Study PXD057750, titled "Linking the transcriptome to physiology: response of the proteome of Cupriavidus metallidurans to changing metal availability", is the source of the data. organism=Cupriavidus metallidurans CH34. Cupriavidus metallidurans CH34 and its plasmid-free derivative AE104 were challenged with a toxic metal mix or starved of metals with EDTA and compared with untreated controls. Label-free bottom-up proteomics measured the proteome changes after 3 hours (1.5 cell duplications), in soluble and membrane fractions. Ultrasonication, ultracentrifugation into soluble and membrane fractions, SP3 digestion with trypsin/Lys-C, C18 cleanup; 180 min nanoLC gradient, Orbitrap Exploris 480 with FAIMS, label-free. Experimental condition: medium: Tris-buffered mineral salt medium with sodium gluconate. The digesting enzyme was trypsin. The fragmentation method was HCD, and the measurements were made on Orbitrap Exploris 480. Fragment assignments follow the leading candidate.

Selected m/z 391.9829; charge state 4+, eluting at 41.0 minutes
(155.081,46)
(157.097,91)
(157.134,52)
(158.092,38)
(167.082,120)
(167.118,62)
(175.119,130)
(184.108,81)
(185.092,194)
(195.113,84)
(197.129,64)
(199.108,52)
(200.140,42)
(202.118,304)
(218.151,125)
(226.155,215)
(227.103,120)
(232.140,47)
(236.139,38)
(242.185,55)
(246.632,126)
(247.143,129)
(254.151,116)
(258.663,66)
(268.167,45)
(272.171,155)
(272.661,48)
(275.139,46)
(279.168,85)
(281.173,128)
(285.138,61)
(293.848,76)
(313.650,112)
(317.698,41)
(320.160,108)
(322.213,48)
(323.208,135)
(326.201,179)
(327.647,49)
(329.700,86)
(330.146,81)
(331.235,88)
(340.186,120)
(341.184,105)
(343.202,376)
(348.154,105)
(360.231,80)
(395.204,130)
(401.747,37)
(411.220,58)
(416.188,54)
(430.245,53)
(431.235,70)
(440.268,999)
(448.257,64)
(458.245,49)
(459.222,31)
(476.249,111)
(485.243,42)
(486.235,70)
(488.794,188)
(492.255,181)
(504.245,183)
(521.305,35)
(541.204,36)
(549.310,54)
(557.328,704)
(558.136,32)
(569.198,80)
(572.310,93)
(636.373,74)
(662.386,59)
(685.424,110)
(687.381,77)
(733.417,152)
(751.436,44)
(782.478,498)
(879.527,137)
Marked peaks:
y2 +AK	218.151
y3 +L	331.235
y5 +PE	557.328
y5++	279.168
y6 +K	685.424
y7 +P	782.478
y8 +P	879.527
y8++	440.268
y8+++	293.848
y9++ +P	488.794
y9+++	326.201
b2 +LK	242.185
y2-H2O	200.140
b3-NH3	322.213
b5-NH3	572.310
internal-PPK	323.208
internal-PSY-H2O	330.146
internal-PEL	340.186
internal-PSY	348.154
internal-KPSY	476.249
internal-PKPELA	636.373
internal-PPKPEL	662.386
Peptide: LKPSYPPPKPELAK 0.99
Elemental formula: C75H121N17O19
Calculated mass: 1563.9025 Da
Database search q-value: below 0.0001
Protein's organism: Cupriavidus metallidurans
Observed mass: 1563.902 Da